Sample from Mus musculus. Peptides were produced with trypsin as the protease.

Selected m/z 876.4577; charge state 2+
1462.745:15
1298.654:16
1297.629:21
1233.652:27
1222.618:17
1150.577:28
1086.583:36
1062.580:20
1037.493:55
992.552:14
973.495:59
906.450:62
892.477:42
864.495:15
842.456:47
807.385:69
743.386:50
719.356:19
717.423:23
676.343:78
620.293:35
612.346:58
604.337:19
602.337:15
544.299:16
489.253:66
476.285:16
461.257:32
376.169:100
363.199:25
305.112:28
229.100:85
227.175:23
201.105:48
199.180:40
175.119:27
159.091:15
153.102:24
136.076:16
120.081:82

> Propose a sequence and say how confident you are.
  LLPMFLMVMPGM[Oxidation]ISR	99%

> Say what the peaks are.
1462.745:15 [?]
1298.654:16 [?]
1297.629:21 [?]
1233.652:27 [y11-CH4SO]
1222.618:17 [?]
1150.577:28 [y10]
1086.583:36 [y10-CH4SO]
1062.580:20 [?]
1037.493:55 [y9]
992.552:14 [?]
973.495:59 [y9-CH4SO]
906.450:62 [y8]
892.477:42 [?]
864.495:15 [?]
842.456:47 [y8-CH4SO]
807.385:69 [y7]
743.386:50 [y7-CH4SO]
719.356:19 [?]
717.423:23 [?]
676.343:78 [y6]
620.293:35 [internal PMFLM]
612.346:58 [y6-CH4SO]
604.337:19 [?]
602.337:15 [b5]
544.299:16 [?]
489.253:66 [internal LPMF]
476.285:16 [?]
461.257:32 [?]
376.169:100 [internal PMF]
363.199:25 [?]
305.112:28 [?]
229.100:85 [?]
227.175:23 [b2]
201.105:48 [?]
199.180:40 [a2]
175.119:27 [y1]
159.091:15 [?]
153.102:24 [?]
136.076:16 [?]
120.081:82 [imm(F)]

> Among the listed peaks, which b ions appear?
b2 and b5.

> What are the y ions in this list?
y1, y6, y7, y8, y9 and y10.